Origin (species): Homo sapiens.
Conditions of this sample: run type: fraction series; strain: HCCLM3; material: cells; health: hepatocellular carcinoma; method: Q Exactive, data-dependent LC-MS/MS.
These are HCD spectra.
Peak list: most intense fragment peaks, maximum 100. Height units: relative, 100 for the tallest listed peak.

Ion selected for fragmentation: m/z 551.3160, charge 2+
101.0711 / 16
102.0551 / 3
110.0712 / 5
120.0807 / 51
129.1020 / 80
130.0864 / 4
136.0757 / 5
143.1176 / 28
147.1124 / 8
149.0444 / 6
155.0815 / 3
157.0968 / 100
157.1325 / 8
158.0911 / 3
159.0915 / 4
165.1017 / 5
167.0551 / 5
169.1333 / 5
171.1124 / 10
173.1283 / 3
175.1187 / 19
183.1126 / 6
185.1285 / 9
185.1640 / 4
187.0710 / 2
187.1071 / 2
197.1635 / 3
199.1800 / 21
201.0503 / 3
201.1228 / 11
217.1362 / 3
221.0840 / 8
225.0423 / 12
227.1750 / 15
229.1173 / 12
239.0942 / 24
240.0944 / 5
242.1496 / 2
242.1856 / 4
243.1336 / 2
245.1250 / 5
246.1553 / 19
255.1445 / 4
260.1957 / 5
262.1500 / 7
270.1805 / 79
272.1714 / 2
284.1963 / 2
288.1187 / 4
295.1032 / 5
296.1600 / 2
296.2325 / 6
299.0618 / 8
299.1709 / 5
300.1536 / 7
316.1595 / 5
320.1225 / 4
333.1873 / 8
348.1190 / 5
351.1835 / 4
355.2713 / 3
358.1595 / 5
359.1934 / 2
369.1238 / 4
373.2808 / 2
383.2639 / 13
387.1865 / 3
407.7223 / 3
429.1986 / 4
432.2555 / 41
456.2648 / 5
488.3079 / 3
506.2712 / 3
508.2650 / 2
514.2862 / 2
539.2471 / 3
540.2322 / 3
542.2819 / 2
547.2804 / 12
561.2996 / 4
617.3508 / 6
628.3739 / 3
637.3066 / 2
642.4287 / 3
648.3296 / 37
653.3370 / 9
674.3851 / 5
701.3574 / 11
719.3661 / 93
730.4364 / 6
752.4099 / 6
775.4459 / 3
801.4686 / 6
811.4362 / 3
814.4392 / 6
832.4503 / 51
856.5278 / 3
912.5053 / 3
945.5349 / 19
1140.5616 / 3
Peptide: [Carbamyl]-ILIATDVASR
Certainty: highly likely
Next best: [Carbamyl]-ILLATDVASR, less likely
These differ only by I and L, which have the same mass.
Molecular formula: C47H84N14O16 | Theoretical neutral mass: 1100.6190 Da | Mass error: -1.4 ppm | Bond coverage: 9 of 9 | Observed mass: 1100.617 Da | Order not fixed by the main ion series: none
Ions assigned (best match): 175.1187 = y1; 262.1500 = y2; 333.1873 = y3; 432.2555 = y4; 547.2804 = y5; 648.3296 = y6; 719.3661 = y7; 832.4503 = y8; 945.5349 = y9; 157.0968 = b1; 270.1805 = b2; 383.2639 = b3; 158.0911 = y1-NH3; 245.1250 = y2-NH3; 316.1595 = y3-NH3; 701.3574 = y7-H2O; 351.1835 = y7-H2O^2; 814.4392 = y8-H2O; 407.7223 = y8-H2O^2; 129.1020 = a1; 242.1856 = a2; 355.2713 = a3; 143.1176 = internal VA-CO; 157.1325 = internal IA-CO; 171.1124 = internal VA; 185.1285 = internal IA; 199.1800 = internal LI-CO; 227.1750 = internal LI; 288.1187 = internal ATD; 387.1865 = internal ATDV